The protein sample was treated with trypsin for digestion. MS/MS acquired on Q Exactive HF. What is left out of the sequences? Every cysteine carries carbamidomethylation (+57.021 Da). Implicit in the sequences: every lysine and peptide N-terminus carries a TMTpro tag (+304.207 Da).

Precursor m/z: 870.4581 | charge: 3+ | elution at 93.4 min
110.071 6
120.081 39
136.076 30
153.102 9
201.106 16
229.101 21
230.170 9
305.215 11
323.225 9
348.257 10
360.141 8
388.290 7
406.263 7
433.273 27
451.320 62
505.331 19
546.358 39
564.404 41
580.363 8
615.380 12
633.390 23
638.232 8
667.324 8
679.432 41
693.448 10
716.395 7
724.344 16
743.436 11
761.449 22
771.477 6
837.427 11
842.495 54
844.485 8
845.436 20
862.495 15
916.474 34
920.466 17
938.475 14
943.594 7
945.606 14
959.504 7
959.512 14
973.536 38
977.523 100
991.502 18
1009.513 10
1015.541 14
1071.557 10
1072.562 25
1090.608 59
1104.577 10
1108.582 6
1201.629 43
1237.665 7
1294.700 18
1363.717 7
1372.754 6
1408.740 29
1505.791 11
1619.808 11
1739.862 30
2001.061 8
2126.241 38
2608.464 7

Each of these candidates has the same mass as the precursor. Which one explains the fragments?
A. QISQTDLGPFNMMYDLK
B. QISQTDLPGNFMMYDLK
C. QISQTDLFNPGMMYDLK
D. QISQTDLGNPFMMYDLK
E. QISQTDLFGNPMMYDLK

It's E: QISQTDLFGNPMMYDLK. The number of matched b and y ions is 14 for A, 14 for B, 15 for C, 14 for D and 18 for E.

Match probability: 0.99
Annotated peaks:
ion	m/z
immonium F	120.081
immonium Y	136.076
internal-PM-CO	201.106
internal-PM	229.101
tag ion	305.215
internal-PMM	360.141
b1	433.273
y1	451.320
b2	546.358
y2	564.404
b3-H2O	615.380
b3	633.390
internal-PMMYD	638.232
y3	679.432
b4-H2O	743.436
b4	761.449
y4	842.495
b5-H2O	844.485
b5	862.495
b6-H2O	959.512
y5	973.536
b6	977.523
b7	1090.608
y6	1104.577
y7	1201.629
b8	1237.665
b9	1294.700
b10	1408.740
b11	1505.791
b12-NH3	1619.808